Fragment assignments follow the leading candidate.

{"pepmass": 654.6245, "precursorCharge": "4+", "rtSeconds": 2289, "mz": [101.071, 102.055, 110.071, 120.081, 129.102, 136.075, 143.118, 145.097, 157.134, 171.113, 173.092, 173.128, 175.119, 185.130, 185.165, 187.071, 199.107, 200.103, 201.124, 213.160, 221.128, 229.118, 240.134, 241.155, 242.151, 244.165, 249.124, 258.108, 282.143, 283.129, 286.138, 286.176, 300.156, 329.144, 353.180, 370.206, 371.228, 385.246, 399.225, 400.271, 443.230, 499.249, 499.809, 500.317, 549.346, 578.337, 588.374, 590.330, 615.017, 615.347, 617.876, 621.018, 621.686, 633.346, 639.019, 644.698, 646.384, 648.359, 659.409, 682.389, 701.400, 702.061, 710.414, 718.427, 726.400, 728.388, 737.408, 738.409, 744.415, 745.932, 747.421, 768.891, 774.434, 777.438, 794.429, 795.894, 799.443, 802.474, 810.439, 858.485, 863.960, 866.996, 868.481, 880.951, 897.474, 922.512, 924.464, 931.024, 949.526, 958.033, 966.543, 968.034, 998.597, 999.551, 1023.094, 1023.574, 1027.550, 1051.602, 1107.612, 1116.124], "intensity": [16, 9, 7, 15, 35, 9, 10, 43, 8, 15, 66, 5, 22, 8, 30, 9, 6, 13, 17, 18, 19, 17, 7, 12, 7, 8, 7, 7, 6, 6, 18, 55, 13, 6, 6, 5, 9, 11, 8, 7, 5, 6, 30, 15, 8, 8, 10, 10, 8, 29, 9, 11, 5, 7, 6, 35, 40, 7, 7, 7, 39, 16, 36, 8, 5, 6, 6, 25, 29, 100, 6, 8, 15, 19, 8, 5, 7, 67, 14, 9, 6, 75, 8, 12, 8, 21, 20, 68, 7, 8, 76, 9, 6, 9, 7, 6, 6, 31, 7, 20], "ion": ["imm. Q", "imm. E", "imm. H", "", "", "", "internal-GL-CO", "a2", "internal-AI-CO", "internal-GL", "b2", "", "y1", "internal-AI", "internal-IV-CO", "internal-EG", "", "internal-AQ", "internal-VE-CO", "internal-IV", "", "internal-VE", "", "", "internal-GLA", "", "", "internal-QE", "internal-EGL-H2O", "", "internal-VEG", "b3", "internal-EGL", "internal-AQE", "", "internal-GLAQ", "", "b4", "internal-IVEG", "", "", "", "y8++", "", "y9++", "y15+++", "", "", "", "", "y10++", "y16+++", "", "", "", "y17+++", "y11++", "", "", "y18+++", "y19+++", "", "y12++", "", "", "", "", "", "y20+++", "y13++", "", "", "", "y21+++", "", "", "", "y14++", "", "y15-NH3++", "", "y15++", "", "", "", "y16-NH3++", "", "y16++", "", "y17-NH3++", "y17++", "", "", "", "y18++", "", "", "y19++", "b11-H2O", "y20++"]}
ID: TAIVEGLAQEIAQGHVPELLRSKR
Estimated probability: 0.99
Chemical formula: C114H195N35O35; Intensity explained: 71%; Bond coverage: 16 of 23; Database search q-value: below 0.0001; From protein: ATPase AAA-2 domain protein (Amuc_0059, B2ULB6); Taxon: Akkermansia muciniphila; Observed mass: 2614.469 Da; Stretches of unproven order: T1-A2, P17-K23
Likely also present: TFYKPALAELEKLDPQDASGILAK, charge 4, m/z 655.36; its peaks: 249.124 -> b2, 588.374 -> y6, 659.409 -> y7, 774.434 -> y8, 999.551 -> y10

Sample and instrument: In terms of species, the sample is from Akkermansia muciniphila ATCC BAA-835. Conditions of this sample: strain: MucT (ATCC BAA-835); material: cells; medium: basal medium; treatment: vehicle control; time: 12 h. Cleaved with trypsin. The instrument in this experiment was Orbitrap Exploris 480; ions were fragmented by HCD.